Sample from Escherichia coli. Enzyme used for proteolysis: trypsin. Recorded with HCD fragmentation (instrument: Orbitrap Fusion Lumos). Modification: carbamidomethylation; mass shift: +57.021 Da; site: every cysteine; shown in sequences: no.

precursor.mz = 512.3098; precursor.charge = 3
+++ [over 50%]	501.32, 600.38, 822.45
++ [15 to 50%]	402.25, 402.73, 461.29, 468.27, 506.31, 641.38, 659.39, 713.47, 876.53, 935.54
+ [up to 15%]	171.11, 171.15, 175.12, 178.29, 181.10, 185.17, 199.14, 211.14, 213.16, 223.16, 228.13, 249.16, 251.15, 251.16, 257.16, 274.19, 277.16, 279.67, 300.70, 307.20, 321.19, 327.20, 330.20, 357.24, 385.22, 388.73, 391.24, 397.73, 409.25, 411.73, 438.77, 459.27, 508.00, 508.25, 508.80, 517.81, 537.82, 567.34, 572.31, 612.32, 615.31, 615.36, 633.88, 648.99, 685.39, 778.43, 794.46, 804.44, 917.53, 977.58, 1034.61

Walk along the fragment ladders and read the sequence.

A precursor at m/z 512.3098 with charge 3+ means a neutral mass of 1533.908 Da.

y series (read from the C-terminus; start 19.018, water plus a proton):
y1 175.12: +156.10 = R
y2 274.19: +99.07 = V
y3 402.25: +128.06 = Q
y4 501.32: +99.07 = V
y5 600.38: +99.06 = V
y6 713.47: +113.09 = L/I
y7 876.53: +163.06 = Y
y8 977.58: +101.05 = T
End of the y ladder to MH+: 557.33 = an unresolved gap

The b ions, taken from the N-terminus, build up from a proton (1.007):
b2 251.15: +250.14 = a gap, perhaps H + L/I
b4 461.29: +210.14 = a gap, perhaps L/I + P
b6 659.39: +198.10 = a gap, perhaps P + T
b7 822.45: +163.06 = Y
b8 935.54: +113.09 = L/I
b9 1034.61: +99.07 = V

From b 461.29, y 977.58 and the neutral mass: 97.05 = P

From these steps alone: <gap 250.14><gap 210.14>PTYLVVQVR. Read L as L or I.

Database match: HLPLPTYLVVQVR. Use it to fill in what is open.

The gap of 250.14 is HL, calculated 250.143.
The gap of 210.14 is PL, calculated 210.137.
Its calculated mass is 1533.903 Da, and the precursor gives 1533.908.

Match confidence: 99%
Peaks accounted for: VV-CO internal (171.15); y1 (175.12); LV-CO internal (185.17); VV internal (199.14); LP internal (211.14); LV internal (213.16); a2 (223.16); VQ internal (228.13); YL-CO internal (249.16); b2 (251.15); y4++ (251.16); y2-NH3 (257.16); y2 (274.19); YL internal (277.16); b5++ (279.67); y5++ (300.70); b6-H2O++ (321.19); VVQ internal (327.20); b6++ (330.20); y6++ (357.24); y3-NH3 (385.22); y3 (402.25); b7-H2O++ (402.73); PLPT internal (409.25); b7++ (411.73); y7++ (438.77); b8-H2O++ (459.27); b4 (461.29); b8++ (468.27); y4 (501.32); precursor-H2O+++ (506.31); b9-H2O++ (508.80); b9++ (517.81); y9++ (537.82); b10++ (567.34); PLPTY internal (572.31); y5 (600.38); y11-H2O++ (633.88); b6-H2O (641.38); b6 (659.39); PLPTYL internal (685.39); y6 (713.47); a7 (794.46); b7-H2O (804.44); b7 (822.45); y7 (876.53); b8-H2O (917.53); b8 (935.54); y8 (977.58); b9 (1034.61)